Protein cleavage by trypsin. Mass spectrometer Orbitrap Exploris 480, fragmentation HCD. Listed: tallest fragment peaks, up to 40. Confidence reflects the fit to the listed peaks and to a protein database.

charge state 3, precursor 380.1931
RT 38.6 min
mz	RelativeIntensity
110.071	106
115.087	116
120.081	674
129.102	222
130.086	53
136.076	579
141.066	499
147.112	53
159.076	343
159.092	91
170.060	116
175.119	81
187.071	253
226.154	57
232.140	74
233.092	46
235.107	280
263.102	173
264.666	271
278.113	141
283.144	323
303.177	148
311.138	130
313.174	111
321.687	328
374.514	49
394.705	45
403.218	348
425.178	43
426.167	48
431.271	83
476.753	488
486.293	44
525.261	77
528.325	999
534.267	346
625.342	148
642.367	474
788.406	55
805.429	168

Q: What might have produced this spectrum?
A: ADFYNPKAGR
Estimated confidence: almost certain, 99%

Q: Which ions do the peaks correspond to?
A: 120.081 -> imm. F, 136.076 -> imm. Y, 159.076 -> a2, 175.119 -> y1, 187.071 -> b2, 226.154 -> int PK, 232.140 -> y2, 235.107 -> int DF-CO, 263.102 -> int DF, 264.666 -> y5^2, 278.113 -> int YN, 283.144 -> int FY-CO, 303.177 -> y3, 311.138 -> int FY, 313.174 -> y6-NH3^2, 321.687 -> y6^2, 374.514 -> precursor-NH3^3, 394.705 -> y7-NH3^2, 403.218 -> y7^2, 425.178 -> int FYN, 426.167 -> int DFY, 431.271 -> y4, 476.753 -> y8^2, 525.261 -> y9-H2O^2, 528.325 -> y5, 534.267 -> y9^2, 625.342 -> y6-NH3, 642.367 -> y6, 788.406 -> y7-NH3, 805.429 -> y7

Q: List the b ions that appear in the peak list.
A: b2.